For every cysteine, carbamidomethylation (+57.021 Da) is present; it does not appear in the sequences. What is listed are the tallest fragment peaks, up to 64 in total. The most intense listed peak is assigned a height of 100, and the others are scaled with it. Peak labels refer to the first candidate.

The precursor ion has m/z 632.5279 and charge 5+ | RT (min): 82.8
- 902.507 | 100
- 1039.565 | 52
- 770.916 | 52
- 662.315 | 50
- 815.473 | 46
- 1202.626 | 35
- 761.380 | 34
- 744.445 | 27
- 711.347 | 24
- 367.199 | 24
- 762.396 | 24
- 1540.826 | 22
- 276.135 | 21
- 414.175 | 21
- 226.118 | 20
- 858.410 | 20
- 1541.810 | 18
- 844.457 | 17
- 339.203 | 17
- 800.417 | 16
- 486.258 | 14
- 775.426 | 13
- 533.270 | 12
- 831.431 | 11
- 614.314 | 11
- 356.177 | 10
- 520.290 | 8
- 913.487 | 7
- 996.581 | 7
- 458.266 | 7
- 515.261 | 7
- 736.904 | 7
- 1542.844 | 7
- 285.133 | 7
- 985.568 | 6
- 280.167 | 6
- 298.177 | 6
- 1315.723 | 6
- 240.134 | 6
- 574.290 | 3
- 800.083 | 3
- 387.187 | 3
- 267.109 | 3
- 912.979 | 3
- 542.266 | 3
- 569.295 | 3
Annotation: y6 at 744.445, y7 at 815.473, y8 at 902.507, y9 at 1039.565, y9 2+ at 520.290, y10 at 1202.626, y11 at 1315.723, y13 at 1540.826, y13 2+ at 770.916, y14 2+ at 844.457, y15 2+ at 912.979, y20 3+ at 800.083, b2 at 276.135, b4 at 533.270, b5 at 662.315, b6 at 761.380, y13-NH3 2+ at 762.396, b4-H2O at 515.261, internal-PQ at 226.118, internal-EH at 267.109, internal-PSL-H2O at 280.167, internal-HF at 285.133, internal-PSL at 298.177, internal-PQI at 339.203, internal-KEE at 387.187, internal-FEH at 414.175, internal-KEEV at 486.258, internal-PSLFE at 574.290, internal-PSLFEH at 711.347
ID: FQKEEVPSLFEHFPQIYHSALSQQLR
Estimated confidence: 0.99
Modifications: none; Theoretical neutral mass: 3157.5985 Da; Error: +1.5 ppm; Intensity explained: 79%; From protein: Two pore calcium channel protein 1 (TPC1, Q94KI8); Residues: 399-424; Observed mass: 3157.603 Da; Order taken from the database: F1-Q2, K3-E4, P7-E11, P14-Q15, L21-R26

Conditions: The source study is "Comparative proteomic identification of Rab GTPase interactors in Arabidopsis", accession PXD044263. Sample source (organism): Arabidopsis thaliana. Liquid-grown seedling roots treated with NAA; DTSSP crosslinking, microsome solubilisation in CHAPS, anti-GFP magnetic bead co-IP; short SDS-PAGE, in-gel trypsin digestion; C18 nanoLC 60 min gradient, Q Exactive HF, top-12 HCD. Recorded for this sample: strain: Col-0; material: roots; treatment: naphthyl acetic acid; dose: 5 µM; time: 3 days after treatment (17 days growth); medium: 0.3x Murashige and Skoog, 1% sucrose, liquid; extract: anti-GFP co-immunoprecipitation of crosslinked microsomes. Proteolytic enzyme: trypsin.